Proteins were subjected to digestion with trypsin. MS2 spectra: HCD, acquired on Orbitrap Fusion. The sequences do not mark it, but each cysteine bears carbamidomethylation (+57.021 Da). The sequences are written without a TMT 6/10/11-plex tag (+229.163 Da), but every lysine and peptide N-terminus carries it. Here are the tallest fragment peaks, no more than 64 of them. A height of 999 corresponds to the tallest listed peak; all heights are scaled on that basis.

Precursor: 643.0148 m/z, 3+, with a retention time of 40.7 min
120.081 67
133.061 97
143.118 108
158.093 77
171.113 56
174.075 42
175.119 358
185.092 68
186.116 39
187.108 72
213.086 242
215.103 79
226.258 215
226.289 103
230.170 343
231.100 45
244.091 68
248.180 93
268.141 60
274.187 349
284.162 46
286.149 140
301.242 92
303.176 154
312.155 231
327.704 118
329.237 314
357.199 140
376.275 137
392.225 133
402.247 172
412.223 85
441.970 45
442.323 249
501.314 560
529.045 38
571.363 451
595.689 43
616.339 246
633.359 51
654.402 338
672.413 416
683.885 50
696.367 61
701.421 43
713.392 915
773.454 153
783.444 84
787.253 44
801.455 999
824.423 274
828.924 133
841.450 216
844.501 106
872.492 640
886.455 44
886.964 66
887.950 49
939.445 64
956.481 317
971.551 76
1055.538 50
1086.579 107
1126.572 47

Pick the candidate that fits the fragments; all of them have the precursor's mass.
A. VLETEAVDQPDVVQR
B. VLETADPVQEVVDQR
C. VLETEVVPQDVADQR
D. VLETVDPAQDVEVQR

A. Matched b and y ions: 19 for A, 7 for B, 8 for C and 7 for D.

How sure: 99%
Peak identities: 143.12 is internal-AV-CO | 158.09 is y(1)-NH3+ | 171.11 is internal-AV | 175.12 is y(1)+ | 185.09 is internal-PD-CO | 187.11 is internal-VD-CO | 213.09 is internal-PD | 215.10 is internal-VD | 230.17 is intact tag | 244.09 is internal-DQ | 286.15 is y(2)-NH3+ | 301.24 is a(1)+ | 303.18 is y(2)+ | 312.16 is internal-PDV | 329.24 is b(1)+ | 357.20 is y(6)++ | 402.25 is y(3)+ | 412.22 is y(7)-H2O++ | 442.32 is b(2)+ | 501.31 is y(4)+ | 571.36 is b(3)+ | 616.34 is y(5)+ | 654.40 is b(4)-H2O+ | 672.41 is b(4)+ | 696.37 is y(6)-NH3+ | 713.39 is y(6)+ | 773.45 is a(5)+ | 783.44 is b(5)-H2O+ | 801.46 is b(5)+ | 824.42 is y(7)-NH3+ | 841.45 is y(7)+ | 844.50 is a(6)+ | 872.49 is b(6)+ | 939.45 is y(8)-NH3+ | 956.48 is y(8)+ | 971.55 is b(7)+ | 1055.54 is y(9)+ | 1086.58 is b(8)+ | 1126.57 is y(10)+